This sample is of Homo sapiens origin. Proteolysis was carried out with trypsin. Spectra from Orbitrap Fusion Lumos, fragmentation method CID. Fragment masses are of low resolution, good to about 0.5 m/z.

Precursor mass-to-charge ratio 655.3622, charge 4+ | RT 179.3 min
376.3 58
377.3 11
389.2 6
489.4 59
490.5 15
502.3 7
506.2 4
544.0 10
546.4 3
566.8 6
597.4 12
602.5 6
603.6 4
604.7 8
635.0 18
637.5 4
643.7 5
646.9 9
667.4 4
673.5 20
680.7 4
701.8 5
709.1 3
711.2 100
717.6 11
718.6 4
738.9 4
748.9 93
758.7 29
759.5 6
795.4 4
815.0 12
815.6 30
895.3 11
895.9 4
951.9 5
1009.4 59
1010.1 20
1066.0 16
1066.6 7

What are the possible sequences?
- [TMT6plex]-IYHC[Carbamidomethyl]NINSQGVIC[Carbamidomethyl]LDILK[TMT6plex] - very strong

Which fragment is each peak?
y1 = 376.3; y1 M+1 = 377.3; y2 = 489.4; y2 M+1 = 490.5; b2 = 506.2; y3 = 602.5; b9++ = 680.7; b10++ = 709.1; y4 = 717.6; y4 M+1 = 718.6; b11++ = 758.7; b12++ = 815.0; b13++ = 895.3; b14++ = 951.9; b15++ = 1009.4; b16++ = 1066.0

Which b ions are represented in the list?
b2, b9, b10, b11, b12, b13, b14, b15 and b16.